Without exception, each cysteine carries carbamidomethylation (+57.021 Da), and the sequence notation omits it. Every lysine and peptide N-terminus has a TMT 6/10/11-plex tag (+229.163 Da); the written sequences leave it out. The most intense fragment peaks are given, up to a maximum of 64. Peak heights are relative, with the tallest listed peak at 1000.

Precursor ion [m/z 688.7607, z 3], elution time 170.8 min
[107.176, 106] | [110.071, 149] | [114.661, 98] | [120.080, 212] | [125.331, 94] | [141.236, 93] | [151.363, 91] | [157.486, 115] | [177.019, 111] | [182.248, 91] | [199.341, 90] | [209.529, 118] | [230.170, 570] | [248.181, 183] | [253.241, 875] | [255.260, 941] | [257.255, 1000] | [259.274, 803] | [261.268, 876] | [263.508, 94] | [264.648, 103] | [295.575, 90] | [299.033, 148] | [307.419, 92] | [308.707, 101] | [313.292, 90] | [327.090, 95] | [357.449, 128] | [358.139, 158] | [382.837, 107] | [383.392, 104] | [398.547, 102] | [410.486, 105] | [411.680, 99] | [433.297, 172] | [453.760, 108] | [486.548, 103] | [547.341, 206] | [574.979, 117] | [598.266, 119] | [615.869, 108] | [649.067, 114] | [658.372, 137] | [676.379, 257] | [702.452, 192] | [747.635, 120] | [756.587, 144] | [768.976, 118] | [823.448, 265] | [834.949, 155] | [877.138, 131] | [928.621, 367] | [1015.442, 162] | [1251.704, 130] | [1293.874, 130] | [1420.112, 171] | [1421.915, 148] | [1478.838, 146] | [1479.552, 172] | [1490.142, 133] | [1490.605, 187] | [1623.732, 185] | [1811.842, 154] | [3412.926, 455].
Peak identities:
* 433.297 = y2+
* 547.341 = y3+
* 676.379 = y4+
* 823.448 = y5+
* 702.452 = b2+
* 928.621 = b4+
* 658.372 = y4-H2O+
* 120.080 = F immonium
* 230.170 = cleaved tag
Proposed peptide: KDLLITVFENGK
Confidence in the match: 0.90
Other candidates: none in contention
Modifications: only the fixed ones; Chemical formula: C87[13C]12H165N18[15N]3O25; Monoisotopic mass: 2063.2599 Da; Precursor error: +0.2 ppm; From protein: Elongation factor 1 alpha-like protein (MGAL_10B005980, A0A8B6H473); Position in protein: 552-563; Taxon: Mytilus galloprovincialis

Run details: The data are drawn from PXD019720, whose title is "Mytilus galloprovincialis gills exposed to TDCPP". The sample was sourced from Mytilus galloprovincialis. Conditions of this sample: run type: fraction series; material: gills; mixed conditions: control, solvent control (acetone) and TDCPP 10 µg/L at 7 and 28 days; extract: high pH reversed-phase peptide fraction; fraction: fraction 8. The proteins underwent trypsin digestion. Mass spectrometer: LTQ Orbitrap Elite.